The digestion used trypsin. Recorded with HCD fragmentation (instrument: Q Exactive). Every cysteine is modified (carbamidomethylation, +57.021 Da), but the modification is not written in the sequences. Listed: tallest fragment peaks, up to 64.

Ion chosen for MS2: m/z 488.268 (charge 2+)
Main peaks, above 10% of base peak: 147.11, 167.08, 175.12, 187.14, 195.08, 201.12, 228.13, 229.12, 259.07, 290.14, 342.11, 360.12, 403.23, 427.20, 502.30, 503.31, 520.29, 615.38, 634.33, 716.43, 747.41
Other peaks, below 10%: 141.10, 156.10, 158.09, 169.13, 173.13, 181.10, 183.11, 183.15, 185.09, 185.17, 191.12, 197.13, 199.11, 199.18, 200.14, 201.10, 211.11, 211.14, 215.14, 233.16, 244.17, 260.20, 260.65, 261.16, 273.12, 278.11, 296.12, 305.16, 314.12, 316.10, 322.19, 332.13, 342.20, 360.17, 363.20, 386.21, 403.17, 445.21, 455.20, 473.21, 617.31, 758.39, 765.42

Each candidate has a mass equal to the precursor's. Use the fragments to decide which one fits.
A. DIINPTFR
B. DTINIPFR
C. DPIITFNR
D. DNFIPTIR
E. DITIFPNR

A. Matched b and y ions per candidate: 8 for A, 2 for B, 1 for C, 1 for D and 4 for E.

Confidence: near certain, 98%
What each peak is: y1-NH3+ (158.09) | y1+ (175.12) | a2+ (201.12) | b2-H2O+ (211.11) | b2+ (229.12) | y4++ (260.65) | y2-NH3+ (305.16) | y2+ (322.19) | b3+ (342.20) | y4+ (520.29) | y5-NH3+ (617.31) | y5+ (634.33) | y6+ (747.41)